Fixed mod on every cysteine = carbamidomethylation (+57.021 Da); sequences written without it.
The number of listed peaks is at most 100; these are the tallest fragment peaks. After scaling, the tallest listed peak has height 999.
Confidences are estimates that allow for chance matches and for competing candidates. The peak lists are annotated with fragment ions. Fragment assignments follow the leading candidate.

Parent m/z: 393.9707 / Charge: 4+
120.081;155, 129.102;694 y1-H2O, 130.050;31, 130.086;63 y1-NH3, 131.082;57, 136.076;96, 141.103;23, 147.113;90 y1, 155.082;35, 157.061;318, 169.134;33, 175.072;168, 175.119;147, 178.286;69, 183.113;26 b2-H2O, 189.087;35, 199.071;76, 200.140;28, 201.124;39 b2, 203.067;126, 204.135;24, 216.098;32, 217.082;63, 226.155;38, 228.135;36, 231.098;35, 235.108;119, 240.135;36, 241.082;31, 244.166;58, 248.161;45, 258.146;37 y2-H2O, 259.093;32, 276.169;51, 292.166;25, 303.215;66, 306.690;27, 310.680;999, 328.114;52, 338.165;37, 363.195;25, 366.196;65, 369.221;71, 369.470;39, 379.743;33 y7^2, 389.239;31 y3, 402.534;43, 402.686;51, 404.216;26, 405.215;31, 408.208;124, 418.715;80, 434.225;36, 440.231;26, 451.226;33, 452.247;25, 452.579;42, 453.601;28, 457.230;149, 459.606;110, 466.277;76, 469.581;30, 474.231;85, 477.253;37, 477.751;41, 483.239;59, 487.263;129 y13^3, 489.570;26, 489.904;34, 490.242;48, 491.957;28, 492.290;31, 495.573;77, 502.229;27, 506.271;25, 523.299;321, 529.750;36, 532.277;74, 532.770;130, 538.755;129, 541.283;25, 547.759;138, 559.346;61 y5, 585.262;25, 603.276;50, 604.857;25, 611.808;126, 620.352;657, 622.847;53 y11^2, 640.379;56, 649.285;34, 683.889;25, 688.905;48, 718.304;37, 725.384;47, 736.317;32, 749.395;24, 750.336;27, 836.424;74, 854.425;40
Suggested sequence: LSQNKDEAKAVIEK
Estimated probability: 90%
Alternative assignments: nothing close
Calculated monoisotopic mass: 1571.8519 Da
Error: +1.1 ppm
Matched intensity: 15%
Bond coverage: 7 of 13
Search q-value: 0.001
Organism: Mus musculus
Probable co-eluting peptide: SDFKEESEPGYKR, 4+, precursor 393.69. Ions: 175.119 y1, 203.067 b2, 303.215 y2, 466.277 y3, 523.299 y4, 620.352 y5, 736.317 b6, 749.395 y6, 836.424 y7

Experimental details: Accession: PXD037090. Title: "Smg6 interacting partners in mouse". The sample analysed here came from Mus musculus. Conditions of this sample: material: chromatoid body from testis; genotype: Smg6 germ-cell conditional knockout (Ngn3-Cre); extract: DDX4 immunoprecipitation (chromatoid body isolation). enzyme=trypsin. MS instrument: LTQ Orbitrap Elite | fragmentation: HCD.